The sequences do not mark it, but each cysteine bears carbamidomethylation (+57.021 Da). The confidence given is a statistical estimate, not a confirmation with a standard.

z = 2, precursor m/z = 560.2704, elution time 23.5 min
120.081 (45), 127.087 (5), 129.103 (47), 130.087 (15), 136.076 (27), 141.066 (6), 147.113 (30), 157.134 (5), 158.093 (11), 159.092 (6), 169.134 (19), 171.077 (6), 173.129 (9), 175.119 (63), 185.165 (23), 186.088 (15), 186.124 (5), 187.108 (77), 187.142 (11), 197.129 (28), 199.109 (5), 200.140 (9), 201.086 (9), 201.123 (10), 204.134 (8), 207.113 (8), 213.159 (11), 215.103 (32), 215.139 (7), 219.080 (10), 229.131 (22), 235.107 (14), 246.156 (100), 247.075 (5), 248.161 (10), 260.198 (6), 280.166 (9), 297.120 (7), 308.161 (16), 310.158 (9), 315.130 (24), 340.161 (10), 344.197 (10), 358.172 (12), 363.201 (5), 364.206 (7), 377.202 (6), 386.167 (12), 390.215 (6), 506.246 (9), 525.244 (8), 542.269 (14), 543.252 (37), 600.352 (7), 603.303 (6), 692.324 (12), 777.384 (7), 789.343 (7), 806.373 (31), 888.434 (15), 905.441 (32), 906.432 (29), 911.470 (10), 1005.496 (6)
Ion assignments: y(1)-H2O = 129.103, y(1)-NH3 = 130.087, y(1) = 147.113, imm W = 159.092, a(2) = 187.108, b(2) = 215.103, y(2) = 248.161, y(3) = 377.202, y(4) = 506.246, y(5) = 692.324, y(6)-NH3 = 789.343, y(6) = 806.373, y(7) = 905.441
Candidate: DVVNWEETK
Assignment confidence: 99%
Theoretical neutral mass: 1118.5244 Da | Matched intensity: 29% | Backbone bonds with an ion: 7 of 8 | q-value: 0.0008

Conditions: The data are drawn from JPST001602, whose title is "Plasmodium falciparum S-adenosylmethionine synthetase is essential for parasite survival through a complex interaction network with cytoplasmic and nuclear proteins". The sample: organism: Plasmodium falciparum; strain: NF54; extract: streptavidin pull-down of biotinylated proteins; method: nanoLC-MS/MS Orbitrap Exploris 480 DDA positive mode. Digestion was done with trypsin. Fragmentation technique: HCD.